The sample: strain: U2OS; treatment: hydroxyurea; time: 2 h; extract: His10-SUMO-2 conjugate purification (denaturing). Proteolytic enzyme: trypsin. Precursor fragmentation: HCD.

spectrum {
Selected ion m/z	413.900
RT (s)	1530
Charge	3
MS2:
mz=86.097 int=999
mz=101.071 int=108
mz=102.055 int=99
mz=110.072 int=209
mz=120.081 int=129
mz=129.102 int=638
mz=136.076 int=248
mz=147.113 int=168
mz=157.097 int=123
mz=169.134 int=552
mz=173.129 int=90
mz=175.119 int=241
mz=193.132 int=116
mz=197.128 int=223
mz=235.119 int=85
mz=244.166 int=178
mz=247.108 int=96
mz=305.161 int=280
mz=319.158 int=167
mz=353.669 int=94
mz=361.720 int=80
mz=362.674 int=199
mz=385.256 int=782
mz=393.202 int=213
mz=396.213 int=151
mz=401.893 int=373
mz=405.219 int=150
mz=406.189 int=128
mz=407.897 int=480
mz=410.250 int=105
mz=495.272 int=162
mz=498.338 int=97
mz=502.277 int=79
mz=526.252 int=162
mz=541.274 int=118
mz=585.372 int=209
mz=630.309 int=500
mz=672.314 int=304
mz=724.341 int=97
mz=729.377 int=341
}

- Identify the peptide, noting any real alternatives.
    EYKPHSIPLR | secure, 99%

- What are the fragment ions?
  * 86.097 = imm L/I
* 102.055 = a1
* 110.072 = imm H
* 136.076 = imm Y
* 175.119 = y1
* 193.132 = y3++
* 235.119 = internal PH
* 319.158 = b5-H2O++
* 361.720 = y6++
* 362.674 = b6-H2O++
* 385.256 = y3
* 407.897 = precursor-H2O+++
* 410.250 = y7++
* 498.338 = y4
* 585.372 = y5
* 724.341 = b6-H2O

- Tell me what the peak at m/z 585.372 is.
  The peak at m/z 585.372 is assigned to y5, which represents the last 5 residues (SIPLR), charge 1+.

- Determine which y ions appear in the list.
  y1, y3, y4, y5, y6 and y7.

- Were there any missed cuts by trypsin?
  It has none.

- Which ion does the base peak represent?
  m/z 86.097 = imm L/I; the immonium ion of leucine or isoleucine.